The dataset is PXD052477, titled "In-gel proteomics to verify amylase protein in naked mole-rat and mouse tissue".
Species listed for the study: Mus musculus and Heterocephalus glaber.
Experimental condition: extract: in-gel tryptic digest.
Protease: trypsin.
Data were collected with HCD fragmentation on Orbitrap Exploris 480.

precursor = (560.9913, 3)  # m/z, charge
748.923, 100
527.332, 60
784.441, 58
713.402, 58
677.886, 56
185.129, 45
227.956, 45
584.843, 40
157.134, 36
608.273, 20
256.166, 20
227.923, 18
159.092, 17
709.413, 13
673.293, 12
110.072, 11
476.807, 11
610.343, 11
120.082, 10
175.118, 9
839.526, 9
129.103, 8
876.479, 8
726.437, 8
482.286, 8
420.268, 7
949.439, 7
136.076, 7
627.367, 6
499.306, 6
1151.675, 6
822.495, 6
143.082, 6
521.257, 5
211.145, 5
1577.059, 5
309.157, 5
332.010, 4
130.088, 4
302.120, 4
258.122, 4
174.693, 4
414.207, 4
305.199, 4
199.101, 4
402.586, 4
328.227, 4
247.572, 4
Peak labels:
- y1, 175.12
- y4, 499.31
- y5, 627.37
- y6, 726.44
- y7, 839.53
- y7 2+, 420.27
- y8 2+, 476.81
- y9 2+, 527.33
- y10 2+, 584.84
- y11 2+, 677.89
- y12 2+, 713.40
- y13 2+, 748.92
- y14 2+, 784.44
- b2, 185.13
- b3, 256.17
- y4-NH3, 482.29
- y5-NH3, 610.34
- y6-NH3, 709.41
- y7-NH3, 822.50
- a2, 157.13
- AA internal, 143.08
- imm. W, 159.09
Top hit: LAAAWDTLIVQPARR - 0.99
Molecular formula: C76H125N23O20
Error: +2.9 ppm
Explained intensity: 73%
Protein match: ADP-dependent glucokinase (Adpgk, A0AAX6PPD5)
Residues: 81-95
Protein's organism: Heterocephalus glaber
Observed mass: 1679.952 Da
Stretches of unproven order: P12-R14